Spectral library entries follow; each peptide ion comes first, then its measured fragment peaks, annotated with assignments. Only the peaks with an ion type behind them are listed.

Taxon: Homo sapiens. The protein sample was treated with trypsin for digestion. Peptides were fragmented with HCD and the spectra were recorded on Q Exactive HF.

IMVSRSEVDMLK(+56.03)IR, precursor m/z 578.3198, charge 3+
175.119 118 y1
217.138 339 a2
245.132 102 b2
288.204 49 y2
472.326 118 y3
585.410 111 y4
695.381 180 y11++
716.450 168 y5
735.907 78 y12-H2O++
744.916 999 y12++
801.435 34 y13-H2O++
803.407 45 b7
810.437 618 y13++
831.480 118 y6
930.544 40 y7
1017.510 87 b9
1146.615 47 y9
1148.555 35 b10
Confidence: 0.90

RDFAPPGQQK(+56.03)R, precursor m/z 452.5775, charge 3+
101.071 32 imm Q
112.087 139 imm R-NH3
158.092 18 y1-NH3
175.120 76 y1
252.134 23 PPG internal
272.135 36 b2
283.139 16 PGQ internal
294.150 46 b5++
359.241 55 y2
362.183 31 b7-H2O++
376.706 25 y6-NH3++
385.221 90 y6++
391.212 17 a3
419.204 149 b3
425.232 20 y7-NH3++
433.747 145 y7++
462.247 242 a4
487.299 117 y3
490.242 999 b4
587.294 33 b5
598.330 32 y4-NH3
615.359 95 y4
655.353 45 y5-NH3
672.379 256 y5
741.367 51 b7
752.403 70 y6-NH3
769.433 450 y6
Confidence: 0.90

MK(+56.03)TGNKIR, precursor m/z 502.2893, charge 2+
84.082 211 imm K-NH3
86.097 29 imm L/I
104.054 409 imm M
175.120 199 y1
288.205 35 y2
299.142 39 b2-NH3
316.169 246 b2
335.703 27 y6-H2O++
344.709 47 y6++
416.300 27 y3
417.216 57 b3
427.767 43 y7-H2O++
436.770 289 y7++
493.286 114 precursor-H2O++
530.344 29 y4
587.363 248 y5
670.401 39 y6-H2O
671.384 71 y6-NH3
688.411 999 y6
872.534 134 y7
Confidence: 0.90

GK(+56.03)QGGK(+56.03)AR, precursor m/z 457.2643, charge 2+
84.045 29 imm Q-NH3
101.072 72 imm Q
158.093 18 y1-NH3
175.119 127 y1
214.155 19 a2
225.124 181 b2-NH3
242.150 543 b2
246.157 78 y2
299.172 21 GGK(+56.03) internal
313.188 27 K(+56.03)Q internal
328.182 53 y6-NH3++
353.182 17 b3-NH3
370.209 50 b3
410.203 55 b4-NH3
428.756 30 y7++
430.279 17 y3
487.299 86 y4
544.322 728 y5
655.355 254 y6-NH3
672.380 999 y6
Confidence: 0.90